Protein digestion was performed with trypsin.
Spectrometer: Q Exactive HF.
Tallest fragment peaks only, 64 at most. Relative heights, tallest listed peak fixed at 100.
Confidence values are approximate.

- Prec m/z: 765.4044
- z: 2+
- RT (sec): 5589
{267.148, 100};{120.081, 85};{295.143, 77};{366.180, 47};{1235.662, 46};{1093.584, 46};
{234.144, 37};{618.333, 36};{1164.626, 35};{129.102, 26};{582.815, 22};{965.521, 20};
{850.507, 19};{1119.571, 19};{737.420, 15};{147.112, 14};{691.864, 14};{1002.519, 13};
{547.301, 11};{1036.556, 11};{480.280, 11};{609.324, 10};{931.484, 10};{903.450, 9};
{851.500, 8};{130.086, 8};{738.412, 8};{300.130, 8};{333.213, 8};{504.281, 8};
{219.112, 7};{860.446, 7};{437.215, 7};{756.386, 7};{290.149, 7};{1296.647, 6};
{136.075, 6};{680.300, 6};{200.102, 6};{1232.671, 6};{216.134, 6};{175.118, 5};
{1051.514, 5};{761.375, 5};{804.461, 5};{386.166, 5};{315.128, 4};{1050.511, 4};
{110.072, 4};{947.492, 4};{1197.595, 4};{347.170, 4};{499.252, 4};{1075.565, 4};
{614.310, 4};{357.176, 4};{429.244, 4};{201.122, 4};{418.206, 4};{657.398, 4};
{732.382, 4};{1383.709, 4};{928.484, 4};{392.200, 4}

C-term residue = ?
It is lysine (K).

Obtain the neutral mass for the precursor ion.
1528.794 Da, which is the difference m/z − 1.00728 multiplied by 2.

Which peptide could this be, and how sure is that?
1) FFAAGADIKEFVSK - 0.99

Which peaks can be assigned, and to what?
267.148: a2, 120.081: imm F, 295.143: b2, 366.180: b3, 1235.662: y12, 1093.584: y10, 234.144: y2, 618.333: y12^2, 1164.626: y11, 129.102: y1-H2O, 582.815: y11^2, 965.521: y8, 850.507: y7, 737.420: y6, 147.112: y1, 691.864: y13^2, 547.301: y10^2, 1036.556: y9, 480.280: y4, 609.324: y5, 130.086: y1-NH3, 333.213: y3, 504.281: internal KEFV, 219.112: internal FA, 437.215: b4, 756.386: prec-H2O^2, 290.149: internal FAA, 1296.647: b12, 680.300: b7, 200.102: internal AAG, 216.134: y2-H2O, 1051.514: b10 isotope, 315.128: internal AGAD, 1050.511: b10, 1197.595: b11, 347.170: internal FAAG, 1075.565: y10-H2O, 357.176: internal GADI, 1383.709: b13

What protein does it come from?
Enoyl-CoA hydratase (BATR1942_02825, A0ABN3ZBH4), residues 59 to 72.

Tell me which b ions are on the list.
b2, b3, b4, b7, b10, b11, b12 and b13.

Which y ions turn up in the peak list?
y1, y2, y3, y4, y5, y6, y7, y8, y9, y10, y11, y12 and y13.

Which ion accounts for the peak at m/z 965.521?
The signal at m/z 965.521 corresponds to y8, namely the last 8 residues (DIKEFVSK), charge 1+.